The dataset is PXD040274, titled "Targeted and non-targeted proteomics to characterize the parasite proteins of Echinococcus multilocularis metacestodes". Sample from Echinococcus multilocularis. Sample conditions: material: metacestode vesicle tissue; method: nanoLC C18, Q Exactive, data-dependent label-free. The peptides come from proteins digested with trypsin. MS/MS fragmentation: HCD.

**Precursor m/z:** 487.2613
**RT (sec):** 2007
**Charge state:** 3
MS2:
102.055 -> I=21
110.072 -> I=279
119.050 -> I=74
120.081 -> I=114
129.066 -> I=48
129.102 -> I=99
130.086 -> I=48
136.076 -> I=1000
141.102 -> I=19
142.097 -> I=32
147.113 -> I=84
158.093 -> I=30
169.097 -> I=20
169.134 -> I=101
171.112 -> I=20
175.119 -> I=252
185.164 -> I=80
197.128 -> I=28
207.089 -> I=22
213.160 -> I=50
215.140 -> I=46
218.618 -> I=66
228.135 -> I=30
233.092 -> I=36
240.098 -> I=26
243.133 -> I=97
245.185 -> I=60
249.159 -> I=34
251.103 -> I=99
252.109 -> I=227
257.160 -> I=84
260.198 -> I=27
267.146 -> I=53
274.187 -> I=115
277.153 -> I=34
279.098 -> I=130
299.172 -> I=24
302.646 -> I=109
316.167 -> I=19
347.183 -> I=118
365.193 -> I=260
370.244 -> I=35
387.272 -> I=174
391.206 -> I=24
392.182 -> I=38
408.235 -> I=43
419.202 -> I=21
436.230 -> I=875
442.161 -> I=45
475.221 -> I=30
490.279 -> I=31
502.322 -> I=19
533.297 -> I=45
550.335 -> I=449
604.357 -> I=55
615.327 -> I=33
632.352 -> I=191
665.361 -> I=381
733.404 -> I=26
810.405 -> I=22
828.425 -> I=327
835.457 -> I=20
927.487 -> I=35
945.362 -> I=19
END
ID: HNLAPVYDYLVR - 99%
Modified residues: none | Mass error: +0.1 ppm | Share of listed intensity explained: 83% | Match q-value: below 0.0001 | Organism: Echinococcus multilocularis | Measured neutral mass: 1458.762 Da
Peaks accounted for: 110.072 (imm. H) | 136.076 (imm. Y) | 141.102 (AP-CO internal) | 158.093 (y1-NH3) | 169.097 (AP internal) | 169.134 (PV-CO internal) | 175.119 (y1) | 185.164 (LV-CO internal) | 197.128 (PV internal) | 213.160 (LV internal) | 218.618 (b4^2+) | 228.135 (NL internal) | 249.159 (YL-CO internal) | 251.103 (YD-CO internal) | 252.109 (b2) | 257.160 (y2-NH3) | 267.146 (b5^2+) | 274.187 (y2) | 277.153 (YL internal) | 279.098 (YD internal) | 299.172 (NLA internal) | 347.183 (b3-H2O) | 365.193 (b3) | 370.244 (y3-NH3) | 387.272 (y3) | 392.182 (DYL internal) | 408.235 (a4) | 419.202 (b4-NH3) | 436.230 (b4) | 442.161 (YDY internal) | 475.221 (PVYD internal) | 550.335 (y4) | 604.357 (a6) | 615.327 (b6-NH3) | 632.352 (b6) | 665.361 (y5) | 828.425 (y6) | 927.487 (y7)